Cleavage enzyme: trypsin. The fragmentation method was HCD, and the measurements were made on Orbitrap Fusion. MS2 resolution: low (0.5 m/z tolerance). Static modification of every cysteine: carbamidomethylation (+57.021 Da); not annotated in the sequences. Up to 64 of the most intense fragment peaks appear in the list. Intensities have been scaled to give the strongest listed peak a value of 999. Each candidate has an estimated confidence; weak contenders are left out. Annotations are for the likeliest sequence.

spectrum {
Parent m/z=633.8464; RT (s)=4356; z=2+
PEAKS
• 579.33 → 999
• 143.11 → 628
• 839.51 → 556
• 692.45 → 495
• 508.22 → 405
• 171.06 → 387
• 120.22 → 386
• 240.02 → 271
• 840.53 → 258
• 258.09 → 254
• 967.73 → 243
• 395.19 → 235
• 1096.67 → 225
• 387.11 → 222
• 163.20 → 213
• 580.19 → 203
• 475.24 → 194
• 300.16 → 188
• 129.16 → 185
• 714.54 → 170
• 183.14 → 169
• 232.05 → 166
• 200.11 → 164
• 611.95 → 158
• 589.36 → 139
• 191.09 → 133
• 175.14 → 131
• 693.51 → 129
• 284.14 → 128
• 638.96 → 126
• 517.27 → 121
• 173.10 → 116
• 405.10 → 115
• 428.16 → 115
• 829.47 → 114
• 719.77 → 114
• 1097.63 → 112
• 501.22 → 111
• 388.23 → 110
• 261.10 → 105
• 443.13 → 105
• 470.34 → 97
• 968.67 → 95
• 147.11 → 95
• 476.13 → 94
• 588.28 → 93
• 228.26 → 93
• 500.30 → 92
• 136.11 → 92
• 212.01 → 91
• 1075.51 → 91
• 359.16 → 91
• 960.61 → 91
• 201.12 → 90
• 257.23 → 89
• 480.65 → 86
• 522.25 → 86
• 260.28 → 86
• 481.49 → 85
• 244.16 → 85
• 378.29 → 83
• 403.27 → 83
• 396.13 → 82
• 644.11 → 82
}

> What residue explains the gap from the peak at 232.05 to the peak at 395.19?
Gap 163.14: tyrosine (Y), residue mass 163.06.

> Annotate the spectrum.
y1 +R	175.14
y2 +G	232.05
y3 +Y	395.19
y4 +L	508.22
y5 +A	579.33
y6 +L	692.45
y7 +F	839.51
y9 +EQ	1096.67
b2 +AV	171.06
b3 +E	300.16
b4 +Q	428.16
b10-NH3	1075.51
a2	143.11
immonium F	120.22
immonium Y	136.11
y3 iso1	396.13
y5 iso1	580.19
y6 iso1	693.51
y7 iso1	840.53
y9 iso1	1097.63

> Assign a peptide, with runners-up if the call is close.
AVEQFLALYGR (0.99)

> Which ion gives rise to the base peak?
The ion observed at m/z 579.33 is y5. It represents the last 5 residues (ALYGR), charge 1+.